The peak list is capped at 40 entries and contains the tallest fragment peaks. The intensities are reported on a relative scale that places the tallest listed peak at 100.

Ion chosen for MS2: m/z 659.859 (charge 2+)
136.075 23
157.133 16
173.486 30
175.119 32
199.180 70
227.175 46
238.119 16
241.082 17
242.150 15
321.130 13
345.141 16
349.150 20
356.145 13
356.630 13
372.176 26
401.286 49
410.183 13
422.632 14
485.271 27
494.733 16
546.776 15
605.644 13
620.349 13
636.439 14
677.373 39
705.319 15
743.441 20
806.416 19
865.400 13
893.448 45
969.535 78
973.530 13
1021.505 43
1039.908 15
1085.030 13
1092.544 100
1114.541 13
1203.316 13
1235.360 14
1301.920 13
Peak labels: 175.119 y1, 620.349 y6, 677.373 y7, 806.416 y8, 893.448 y9, 1021.505 y11, 1092.544 y12, 546.776 y12(2+), 227.175 b2, 199.180 a2, 242.150 internal IAG, 345.141 internal GASE
Candidate: LIAGASEGGAAVFR, 99%
Intensity explained: 45%; Backbone bonds with an ion: 7 of 13; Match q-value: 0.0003; Measured neutral mass: 1317.703 Da; Order taken from the database: G4-A5, G9-F13

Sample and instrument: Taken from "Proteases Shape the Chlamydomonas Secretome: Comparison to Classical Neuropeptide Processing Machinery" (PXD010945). The sample comes from Chlamydomonas reinhardtii. The sample: material: soluble secretome of mating gametes; extract: SDS-PAGE gel slice, tryptic digest. The enzyme used for digestion was trypsin. Source instrument: Orbitrap Fusion.